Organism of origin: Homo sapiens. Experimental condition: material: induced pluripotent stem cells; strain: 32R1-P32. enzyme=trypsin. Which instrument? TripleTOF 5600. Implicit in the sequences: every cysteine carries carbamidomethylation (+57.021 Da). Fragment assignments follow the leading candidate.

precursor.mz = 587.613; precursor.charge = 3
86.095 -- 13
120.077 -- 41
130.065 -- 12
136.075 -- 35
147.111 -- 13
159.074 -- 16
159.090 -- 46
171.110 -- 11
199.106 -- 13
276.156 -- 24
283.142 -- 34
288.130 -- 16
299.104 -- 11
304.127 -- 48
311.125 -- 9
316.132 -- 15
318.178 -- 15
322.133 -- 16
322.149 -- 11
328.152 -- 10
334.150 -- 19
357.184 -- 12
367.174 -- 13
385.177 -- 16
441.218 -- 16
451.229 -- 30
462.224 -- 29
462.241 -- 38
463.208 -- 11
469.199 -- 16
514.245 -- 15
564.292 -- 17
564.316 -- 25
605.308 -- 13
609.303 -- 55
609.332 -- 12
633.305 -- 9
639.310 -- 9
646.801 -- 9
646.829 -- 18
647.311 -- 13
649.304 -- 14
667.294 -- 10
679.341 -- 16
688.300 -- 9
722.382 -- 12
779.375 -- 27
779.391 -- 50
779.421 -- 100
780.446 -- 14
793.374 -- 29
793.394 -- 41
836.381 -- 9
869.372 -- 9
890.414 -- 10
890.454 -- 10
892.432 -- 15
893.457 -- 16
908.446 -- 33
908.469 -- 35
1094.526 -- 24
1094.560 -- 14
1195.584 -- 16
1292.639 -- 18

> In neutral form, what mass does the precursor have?
1759.817 Da, the result of (m/z minus 1.00728) times 3.

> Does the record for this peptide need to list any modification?
No, there is none to report.

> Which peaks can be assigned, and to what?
{"imm(L/I)": 86.095, "imm(Y)": 136.075, "y1": 147.111, "b2": 159.074, "imm(W)": 159.090, "internal PT": 199.106, "y2": 276.156, "b3-H2O": 304.127, "y3": 462.241, "b4": 469.199, "y4": 609.303, "y10 2+": 646.829, "b6-H2O": 649.304, "y5": 722.382, "y6": 779.421, "y12-NH3 2+": 793.374, "y7-H2O": 890.454, "y7": 908.446, "y8": 1094.526, "y9": 1195.584, "y10": 1292.639}

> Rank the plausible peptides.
{"GTYFPTWEGLFWEK": "high, 99%"}

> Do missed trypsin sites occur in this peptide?
The peptide contains none.